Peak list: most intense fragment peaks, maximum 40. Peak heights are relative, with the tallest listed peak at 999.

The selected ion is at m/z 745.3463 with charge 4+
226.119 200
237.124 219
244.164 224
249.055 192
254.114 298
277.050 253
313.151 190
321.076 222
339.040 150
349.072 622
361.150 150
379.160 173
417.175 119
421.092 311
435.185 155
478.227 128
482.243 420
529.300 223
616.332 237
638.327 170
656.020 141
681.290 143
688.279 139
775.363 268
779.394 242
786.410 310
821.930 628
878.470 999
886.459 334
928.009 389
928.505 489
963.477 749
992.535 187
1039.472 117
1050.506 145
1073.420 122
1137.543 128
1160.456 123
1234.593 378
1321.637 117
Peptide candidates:
#1 YTPQSPTYTPSSPSYSPSSPSYSPTSPK	probable
PTMs: none | Formula: C133H192N30O48 | Explained intensity: 35% | Organism: Mus musculus | Measured neutral mass: 2977.356 Da | Order taken from the database: Y1-T7, Y8-T9, P10-Y15, P20-S21, P24-S26, P27-K28
Fragment ions:
237.12  a2
244.16  y2
313.15  internal PQS
435.19  internal SPSY
482.24  y9^2
529.30  y5
616.33  y6
775.36  b7
779.39  y7
963.48  y9
1039.47  b9
1050.51  y10
1137.54  y11
1234.59  y12
1321.64  y13

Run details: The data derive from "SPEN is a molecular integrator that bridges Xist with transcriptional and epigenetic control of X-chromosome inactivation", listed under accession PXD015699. Sample origin: Mus musculus. The sample: material: nuclear extract; extract: GFP-trap immunoprecipitate. The peptides result from digestion with trypsin. The instrument was Q Exactive HF-X, and the fragmentation method was HCD.